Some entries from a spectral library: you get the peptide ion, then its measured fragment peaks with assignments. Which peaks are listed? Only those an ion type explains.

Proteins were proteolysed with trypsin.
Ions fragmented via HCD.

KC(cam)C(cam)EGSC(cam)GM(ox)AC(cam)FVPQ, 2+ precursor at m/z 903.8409
Mz:227.1019, ab:4.5, ion:y2-NH3; Mz:244.1283, ab:100.0, ion:y2; Mz:343.1967, ab:2.9, ion:y3
Mz:450.1076, ab:1.3, ion:int(C(cam)C(cam)E); Mz:578.2009, ab:1.2, ion:b4; Mz:659.2101, ab:1.1, ion:b11++
Mz:732.7405, ab:1.9, ion:b12++; Mz:773.2693, ab:1.8, ion:b13-H2O++; Mz:782.2762, ab:6.9, ion:b13++
Mz:939.3087, ab:1.6, ion:b8; Mz:1086.3365, ab:1.4, ion:b9; Mz:1157.3802, ab:2.1, ion:b10
Mz:1317.4093, ab:1.8, ion:b11; Mz:1400.4855, ab:1.1, ion:b12-CH4SO; Mz:1464.4795, ab:3.3, ion:b12
Mz:1499.5449, ab:6.4, ion:b13-CH4SO; Mz:1535.5428, ab:1.9, ion:a13; Mz:1563.5468, ab:38.1, ion:b13
Est. probability: 99%